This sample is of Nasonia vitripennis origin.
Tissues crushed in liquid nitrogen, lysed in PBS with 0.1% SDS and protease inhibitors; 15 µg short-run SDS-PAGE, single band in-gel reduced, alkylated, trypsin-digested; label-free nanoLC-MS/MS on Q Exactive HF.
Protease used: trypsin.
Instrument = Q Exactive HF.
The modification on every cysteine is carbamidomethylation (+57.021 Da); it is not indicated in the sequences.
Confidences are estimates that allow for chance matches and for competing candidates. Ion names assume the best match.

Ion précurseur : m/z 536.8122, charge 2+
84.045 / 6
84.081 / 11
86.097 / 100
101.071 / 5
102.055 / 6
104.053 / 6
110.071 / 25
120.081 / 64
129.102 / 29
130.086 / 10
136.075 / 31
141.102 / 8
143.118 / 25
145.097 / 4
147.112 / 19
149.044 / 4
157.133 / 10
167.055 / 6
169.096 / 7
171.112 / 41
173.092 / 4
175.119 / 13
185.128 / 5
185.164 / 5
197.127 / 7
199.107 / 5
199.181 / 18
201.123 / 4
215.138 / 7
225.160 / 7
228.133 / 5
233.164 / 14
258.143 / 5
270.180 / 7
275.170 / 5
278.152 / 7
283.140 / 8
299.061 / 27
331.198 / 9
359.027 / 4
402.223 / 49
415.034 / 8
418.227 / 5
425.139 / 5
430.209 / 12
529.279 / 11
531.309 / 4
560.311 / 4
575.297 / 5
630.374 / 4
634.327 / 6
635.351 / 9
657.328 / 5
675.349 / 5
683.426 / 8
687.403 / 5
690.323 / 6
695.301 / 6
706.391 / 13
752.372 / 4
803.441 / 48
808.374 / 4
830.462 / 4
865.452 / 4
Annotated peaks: 84.045 imm. Q-NH3, 84.081 imm. K-NH3, 86.097 imm. L/I, 101.071 imm. Q, 120.081 imm. F, 129.102 y1-H2O, 130.086 y1-NH3, 141.102 internal PA-CO, 143.118 a2, 147.112 y1, 169.096 internal PA, 171.112 b2, 197.127 internal VP, 228.133 internal VQ, 258.143 y2-NH3, 270.180 b3, 275.170 y2, 283.140 internal PAN, 402.223 y7++, 430.209 internal PANF, 529.279 internal PANFV, 635.351 y5, 706.391 y6, 803.441 y7
Peptide: GLVPANFVQK - 99%
Molecular formula: C50H81N13O13 | Theoretical neutral mass: 1071.6077 Da | Mass error: +2.0 ppm | Explained intensity: 61% | Measured neutral mass: 1071.610 Da | Order not shown by the fragments: G1-L2, N6-V8